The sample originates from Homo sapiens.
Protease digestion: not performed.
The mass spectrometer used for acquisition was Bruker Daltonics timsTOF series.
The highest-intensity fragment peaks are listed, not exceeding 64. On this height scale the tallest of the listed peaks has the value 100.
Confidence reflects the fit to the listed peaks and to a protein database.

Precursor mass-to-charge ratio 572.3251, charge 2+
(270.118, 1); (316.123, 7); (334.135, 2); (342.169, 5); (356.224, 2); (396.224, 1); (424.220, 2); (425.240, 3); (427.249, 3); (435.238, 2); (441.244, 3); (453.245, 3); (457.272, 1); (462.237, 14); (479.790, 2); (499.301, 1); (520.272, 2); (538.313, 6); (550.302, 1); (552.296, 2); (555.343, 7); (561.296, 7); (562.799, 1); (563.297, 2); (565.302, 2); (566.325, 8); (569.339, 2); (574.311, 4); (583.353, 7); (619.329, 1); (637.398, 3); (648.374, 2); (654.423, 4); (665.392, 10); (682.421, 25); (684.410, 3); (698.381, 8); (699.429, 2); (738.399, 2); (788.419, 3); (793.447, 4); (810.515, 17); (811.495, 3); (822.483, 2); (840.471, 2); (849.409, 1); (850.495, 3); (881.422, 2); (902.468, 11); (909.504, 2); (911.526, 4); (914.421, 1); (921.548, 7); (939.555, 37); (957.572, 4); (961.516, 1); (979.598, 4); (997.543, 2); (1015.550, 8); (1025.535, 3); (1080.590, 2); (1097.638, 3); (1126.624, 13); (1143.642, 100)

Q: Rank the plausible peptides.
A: KLNNLVKEW
Conf.: firm

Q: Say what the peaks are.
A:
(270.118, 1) [?]; (316.123, 7) [y2-H2O]; (334.135, 2) [y2]; (342.169, 5) [internal LNN]; (356.224, 2) [b3]; (396.224, 1) [?]; (424.220, 2) [?]; (425.240, 3) [?]; (427.249, 3) [?]; (435.238, 2) [?]; (441.244, 3) [internal NNLV]; (453.245, 3) [b4-NH3]; (457.272, 1) [?]; (462.237, 14) [y3]; (479.790, 2) [?]; (499.301, 1) [?]; (520.272, 2) [?]; (538.313, 6) [?]; (550.302, 1) [?]; (552.296, 2) [?]; (555.343, 7) [?]; (561.296, 7) [y4]; (562.799, 1) [?]; (563.297, 2) [?]; (565.302, 2) [?]; (566.325, 8) [b5-NH3]; (569.339, 2) [?]; (574.311, 4) [?]; (583.353, 7) [b5]; (619.329, 1) [?]; (637.398, 3) [?]; (648.374, 2) [?]; (654.423, 4) [a6]; (665.392, 10) [b6-NH3]; (682.421, 25) [b6]; (684.410, 3) [?]; (698.381, 8) [?]; (699.429, 2) [?]; (738.399, 2) [?]; (788.419, 3) [y6]; (793.447, 4) [?]; (810.515, 17) [b7]; (811.495, 3) [?]; (822.483, 2) [?]; (840.471, 2) [?]; (849.409, 1) [?]; (850.495, 3) [?]; (881.422, 2) [?]; (902.468, 11) [y7]; (909.504, 2) [?]; (911.526, 4) [?]; (914.421, 1) [?]; (921.548, 7) [b8-H2O]; (939.555, 37) [b8]; (957.572, 4) [?]; (961.516, 1) [?]; (979.598, 4) [?]; (997.543, 2) [y8-H2O]; (1015.550, 8) [y8]; (1025.535, 3) [?]; (1080.590, 2) [?]; (1097.638, 3) [?]; (1126.624, 13) [?]; (1143.642, 100) [prec]

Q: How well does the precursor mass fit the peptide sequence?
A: By calculation the m/z is 572.3297, which means an error of -8.0 ppm.